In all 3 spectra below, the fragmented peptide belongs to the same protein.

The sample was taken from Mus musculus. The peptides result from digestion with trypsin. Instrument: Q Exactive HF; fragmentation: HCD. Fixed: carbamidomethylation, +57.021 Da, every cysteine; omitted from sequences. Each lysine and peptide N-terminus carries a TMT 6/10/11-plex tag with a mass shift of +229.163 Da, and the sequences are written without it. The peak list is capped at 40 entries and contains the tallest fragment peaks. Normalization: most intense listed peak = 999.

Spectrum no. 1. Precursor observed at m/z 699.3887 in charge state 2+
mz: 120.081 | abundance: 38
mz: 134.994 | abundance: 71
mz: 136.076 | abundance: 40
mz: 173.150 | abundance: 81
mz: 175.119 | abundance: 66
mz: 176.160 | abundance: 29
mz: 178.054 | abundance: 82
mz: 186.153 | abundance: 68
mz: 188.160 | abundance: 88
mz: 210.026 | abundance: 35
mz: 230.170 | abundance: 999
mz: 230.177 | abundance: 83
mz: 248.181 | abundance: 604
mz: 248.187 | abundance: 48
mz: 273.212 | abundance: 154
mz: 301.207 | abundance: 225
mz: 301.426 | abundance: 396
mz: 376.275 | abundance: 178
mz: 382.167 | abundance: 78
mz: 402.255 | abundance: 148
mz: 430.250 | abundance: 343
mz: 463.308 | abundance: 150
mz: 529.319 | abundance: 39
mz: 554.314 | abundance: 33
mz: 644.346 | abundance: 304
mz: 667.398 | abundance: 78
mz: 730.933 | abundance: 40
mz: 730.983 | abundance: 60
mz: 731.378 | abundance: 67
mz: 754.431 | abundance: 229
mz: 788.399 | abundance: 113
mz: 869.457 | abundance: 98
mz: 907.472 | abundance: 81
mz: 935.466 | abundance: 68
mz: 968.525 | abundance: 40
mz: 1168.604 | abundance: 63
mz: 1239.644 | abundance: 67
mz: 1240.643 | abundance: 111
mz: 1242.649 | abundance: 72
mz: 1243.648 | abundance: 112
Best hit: AEVDSGFSK 0.99
Fragment ions: {"120.081": "imm. F", "230.170": "cleaved tag", "273.212": "a1+", "301.207": "b1+", "376.275": "y1+", "402.255": "a2+", "430.250": "b2+", "463.308": "y2+", "529.319": "b3+", "644.346": "b4+", "667.398": "y4+", "731.378": "b5+", "754.431": "y5+", "788.399": "b6+", "869.457": "y6+", "907.472": "a7+", "935.466": "b7+", "968.525": "y7+"}

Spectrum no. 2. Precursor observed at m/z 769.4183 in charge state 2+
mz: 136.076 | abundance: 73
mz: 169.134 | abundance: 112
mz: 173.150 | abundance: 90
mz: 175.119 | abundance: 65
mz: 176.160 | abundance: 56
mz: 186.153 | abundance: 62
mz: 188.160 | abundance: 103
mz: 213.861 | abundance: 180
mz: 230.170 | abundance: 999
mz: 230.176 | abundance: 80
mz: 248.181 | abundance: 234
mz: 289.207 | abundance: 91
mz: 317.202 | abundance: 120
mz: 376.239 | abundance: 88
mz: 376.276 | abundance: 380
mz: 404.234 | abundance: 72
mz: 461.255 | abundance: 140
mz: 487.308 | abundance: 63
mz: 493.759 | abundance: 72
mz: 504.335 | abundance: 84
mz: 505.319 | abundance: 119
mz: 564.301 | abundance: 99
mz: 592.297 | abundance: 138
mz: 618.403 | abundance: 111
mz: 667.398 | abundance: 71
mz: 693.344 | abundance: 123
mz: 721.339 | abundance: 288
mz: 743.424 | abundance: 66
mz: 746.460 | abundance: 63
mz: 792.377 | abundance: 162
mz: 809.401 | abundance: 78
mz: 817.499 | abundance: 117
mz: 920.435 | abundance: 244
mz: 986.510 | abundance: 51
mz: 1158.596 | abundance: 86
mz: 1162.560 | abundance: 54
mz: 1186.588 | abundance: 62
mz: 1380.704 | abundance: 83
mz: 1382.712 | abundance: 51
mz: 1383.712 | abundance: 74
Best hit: SSGMEAQLEK 0.99
Fragment ions: {"230.170": "cleaved tag", "289.207": "a1+", "317.202": "b1+", "376.239": "a2+", "376.276": "y1+", "404.234": "b2+", "461.255": "b3+", "487.308": "y2-H2O+", "505.319": "y2+", "564.301": "a4+", "592.297": "b4+", "618.403": "y3+", "693.344": "a5+", "721.339": "b5+", "746.460": "y4+", "792.377": "b6+", "817.499": "y5+", "920.435": "b7+", "1162.560": "b9+"}

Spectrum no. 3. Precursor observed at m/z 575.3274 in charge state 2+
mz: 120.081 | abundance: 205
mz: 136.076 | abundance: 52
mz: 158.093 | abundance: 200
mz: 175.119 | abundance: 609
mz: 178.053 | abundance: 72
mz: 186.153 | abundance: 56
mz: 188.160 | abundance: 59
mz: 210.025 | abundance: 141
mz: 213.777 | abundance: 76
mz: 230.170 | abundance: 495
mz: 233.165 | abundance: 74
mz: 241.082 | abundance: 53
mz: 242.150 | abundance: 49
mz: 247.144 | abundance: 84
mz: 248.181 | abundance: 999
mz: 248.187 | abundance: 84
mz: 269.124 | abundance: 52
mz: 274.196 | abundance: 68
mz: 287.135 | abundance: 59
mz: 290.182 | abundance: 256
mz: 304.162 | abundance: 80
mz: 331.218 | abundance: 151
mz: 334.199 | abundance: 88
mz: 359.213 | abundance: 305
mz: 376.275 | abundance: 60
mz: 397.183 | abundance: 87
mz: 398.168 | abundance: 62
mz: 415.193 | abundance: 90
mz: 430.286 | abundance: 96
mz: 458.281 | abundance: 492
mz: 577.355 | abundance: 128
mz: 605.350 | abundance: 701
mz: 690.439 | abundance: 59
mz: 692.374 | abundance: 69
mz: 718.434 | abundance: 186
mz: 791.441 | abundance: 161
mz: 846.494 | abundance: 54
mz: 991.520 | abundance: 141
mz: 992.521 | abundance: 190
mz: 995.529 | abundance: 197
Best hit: EVFIQER 0.99
Fragment ions: {"120.081": "imm. F", "158.093": "y1-NH3+", "175.119": "y1+", "230.170": "cleaved tag", "242.150": "internal IQ", "247.144": "internal VF", "287.135": "y2-NH3+", "304.162": "y2+", "331.218": "a1+", "359.213": "b1+", "415.193": "y3-NH3+", "430.286": "a2+", "458.281": "b2+", "577.355": "a3+", "605.350": "b3+", "690.439": "a4+", "692.374": "y5+", "718.434": "b4+", "791.441": "y6+", "846.494": "b5+"}

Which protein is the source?
Cortactin-binding protein 2 (Cttnbp2, B9EJA2).